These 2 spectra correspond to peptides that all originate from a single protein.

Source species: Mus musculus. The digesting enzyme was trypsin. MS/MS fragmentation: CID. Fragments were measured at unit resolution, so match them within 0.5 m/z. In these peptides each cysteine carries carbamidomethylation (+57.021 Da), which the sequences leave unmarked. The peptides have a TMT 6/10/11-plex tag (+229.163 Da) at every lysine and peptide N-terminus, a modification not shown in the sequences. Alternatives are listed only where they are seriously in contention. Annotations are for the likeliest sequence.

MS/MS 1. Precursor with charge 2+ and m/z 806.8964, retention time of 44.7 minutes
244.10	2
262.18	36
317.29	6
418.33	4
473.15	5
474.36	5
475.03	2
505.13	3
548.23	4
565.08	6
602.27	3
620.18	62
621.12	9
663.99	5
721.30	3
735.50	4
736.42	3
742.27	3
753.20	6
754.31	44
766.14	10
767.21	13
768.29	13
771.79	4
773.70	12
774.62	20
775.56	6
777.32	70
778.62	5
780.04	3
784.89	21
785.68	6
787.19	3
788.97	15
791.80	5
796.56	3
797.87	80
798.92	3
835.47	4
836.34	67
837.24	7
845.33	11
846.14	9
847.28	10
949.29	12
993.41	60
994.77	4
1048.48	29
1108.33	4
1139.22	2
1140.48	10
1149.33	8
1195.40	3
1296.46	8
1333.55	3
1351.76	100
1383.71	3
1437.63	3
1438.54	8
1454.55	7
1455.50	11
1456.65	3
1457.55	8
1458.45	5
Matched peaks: 262.18 is y2 +SR; 565.08 is y5 +TSD; 777.32 is y7 +LV; 993.41 is y9 +TD; 1108.33 is y10 +D; 1195.40 is y11 +S; 1296.46 is y12 +T; 317.29 is b1 +S; 418.33 is b2 +T; 505.13 is b3 +S; 620.18 is b4 +D; 721.30 is b5 +T; 836.34 is b6 +D; 949.29 is b7 +L; 1048.48 is b8 +V; 1149.33 is b9 +T; 1351.76 is b11 +SD; 1438.54 is b12 +S; 244.10 is y2-H2O; 548.23 is y5-NH3; 602.27 is b4-H2O; 1333.55 is b11-H2O; 797.87 is precursor-H2O^2+; 621.12 is b4 isotope; 837.24 is b6 isotope
Assignment: STSDTDLVTSDSR (0.99)

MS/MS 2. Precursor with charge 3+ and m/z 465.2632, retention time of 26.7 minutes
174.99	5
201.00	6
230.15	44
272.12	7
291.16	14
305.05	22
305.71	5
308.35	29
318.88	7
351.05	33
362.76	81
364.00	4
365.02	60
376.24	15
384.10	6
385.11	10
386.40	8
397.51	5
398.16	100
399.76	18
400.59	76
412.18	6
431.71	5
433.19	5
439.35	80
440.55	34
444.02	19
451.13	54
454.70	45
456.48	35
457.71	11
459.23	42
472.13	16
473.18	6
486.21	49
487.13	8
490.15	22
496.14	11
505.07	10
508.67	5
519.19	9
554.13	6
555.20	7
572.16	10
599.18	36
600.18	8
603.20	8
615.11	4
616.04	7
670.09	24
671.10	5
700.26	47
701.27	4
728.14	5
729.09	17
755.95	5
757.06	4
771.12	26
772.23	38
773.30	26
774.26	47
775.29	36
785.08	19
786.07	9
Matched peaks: 174.99 is y1 +R; 272.12 is y2 +P; 385.11 is y3 +I; 486.21 is y4 +T; 599.18 is y5 +I; 670.09 is y6 +A; 785.08 is y7 +D; 308.35 is y8^3+ +H; 472.13 is b3 +NGA; 305.05 is b4^2+ +H; 362.76 is b5^2+ +D; 398.16 is b6^2+ +A; 454.70 is b7^2+ +I; 505.07 is b8^2+ +T; 291.16 is y5-H2O^2+; 496.14 is b8-H2O^2+; 444.02 is a3; 459.23 is precursor-H2O^3+; 473.18 is b3 isotope; 487.13 is y4 isotope; 600.18 is y5 isotope; 671.10 is y6 isotope; 786.07 is y7 isotope
Assignment: NGAHDAITIPR (0.99)

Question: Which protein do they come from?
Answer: E3 ubiquitin-protein ligase HECW1 (Hecw1, Q8K4P8).